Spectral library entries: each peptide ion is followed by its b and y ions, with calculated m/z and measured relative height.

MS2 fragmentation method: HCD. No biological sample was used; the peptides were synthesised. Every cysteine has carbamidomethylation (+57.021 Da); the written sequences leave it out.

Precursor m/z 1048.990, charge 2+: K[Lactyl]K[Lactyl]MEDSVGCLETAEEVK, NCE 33
147.113 = 16.6% y(1)
246.181 = 15.4% y(2)
375.224 = 11.8% y(3)
401.239 = 100.0% b(2)
504.266 = 19.9% y(4)
532.280 = 41.6% b(3)
575.304 = 29.8% y(5)
661.323 = 17.5% b(4)
676.351 = 43.2% y(6)
776.349 = 13.6% b(5)
805.394 = 22.6% y(7)
863.382 = 7.6% b(6)
918.478 = 15.8% y(8)
962.450 = 5.2% b(7)
1135.530 = 10.8% y(10)

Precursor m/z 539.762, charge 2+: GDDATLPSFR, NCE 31
173.056 = 23.4% b(2)
175.119 = 77.4% y(1)
288.083 = 38.0% b(3)
310.182 = 19.3% y(5)^2
322.187 = 11.8% y(2)
359.120 = 14.5% b(4)
396.224 = 1.1% y(7)^2
409.219 = 7.5% y(3)
460.167 = 5.3% b(5)
506.272 = 100.0% y(4)
573.251 = 6.3% b(6)
619.356 = 27.8% y(5)
670.304 = 2.5% b(7)
720.404 = 56.0% y(6)
791.441 = 17.9% y(7)
904.405 = 2.4% b(9)
906.468 = 5.1% y(8)

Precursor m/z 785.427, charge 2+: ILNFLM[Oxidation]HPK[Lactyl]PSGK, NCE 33
147.113 = 32.7% y(1)
204.134 = 19.0% y(2)
227.175 = 26.8% b(2)
291.166 = 12.1% y(3)
341.218 = 31.6% b(3)
343.198 = 2.5% y(6)^2
388.219 = 100.0% y(4)
488.287 = 11.2% b(4)
541.787 = 5.2% y(9)^2
588.335 = 12.8% y(5)
601.371 = 3.3% b(5)
615.321 = 7.1% y(10)^2
640.347 = 12.6% b(10)^2
672.342 = 14.6% y(11)^2
685.388 = 75.2% y(6)
728.884 = 12.2% y(12)^2
748.406 = 3.1% b(6)
822.447 = 21.2% y(7)
885.465 = 8.6% b(7)
969.482 = 14.5% y(8)
1082.566 = 13.2% y(9)
1182.634 = 11.7% b(9)
1229.635 = 8.4% y(10)
1279.687 = 21.5% b(10)
1343.678 = 16.7% y(11)